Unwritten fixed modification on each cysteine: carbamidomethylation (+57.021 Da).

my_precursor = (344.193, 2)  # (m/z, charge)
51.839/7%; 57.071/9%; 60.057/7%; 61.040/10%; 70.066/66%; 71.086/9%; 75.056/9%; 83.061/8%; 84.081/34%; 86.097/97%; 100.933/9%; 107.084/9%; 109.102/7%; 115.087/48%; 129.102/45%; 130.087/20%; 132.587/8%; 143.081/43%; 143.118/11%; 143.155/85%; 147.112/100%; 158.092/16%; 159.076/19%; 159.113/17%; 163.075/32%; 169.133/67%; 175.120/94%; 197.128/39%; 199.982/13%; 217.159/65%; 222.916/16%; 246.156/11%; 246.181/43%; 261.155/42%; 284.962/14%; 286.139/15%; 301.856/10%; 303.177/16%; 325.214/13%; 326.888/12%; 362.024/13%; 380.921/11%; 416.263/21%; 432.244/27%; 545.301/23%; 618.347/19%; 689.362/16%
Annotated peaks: 86.097 -> imm(L/I); 115.087 -> a2; 143.081 -> b2; 158.092 -> y1-17; 175.120 -> y1; 246.156 -> y2; 303.177 -> y3; 416.263 -> y4; 545.301 -> y5
Proposed sequence: AAELGAR
Certainty: 98%
PTMs: none
Elemental formula: C28H50N10O10
Matched intensity: 28%
Bonds covered: 5 of 6
Protein match: Glutathione reductase, mitochondrial (Gsr, P47791)
Taxon: Mus musculus

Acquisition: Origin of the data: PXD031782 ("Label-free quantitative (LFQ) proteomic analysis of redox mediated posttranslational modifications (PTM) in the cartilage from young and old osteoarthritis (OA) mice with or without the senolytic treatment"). This one is from Mus musculus. The sample: strain: C57BL/6; material: knee joint cartilage; health: osteoarthritis (anterior cruciate ligament transection). The protease used was trypsin. Measurements were performed with Q Exactive HF as the instrument.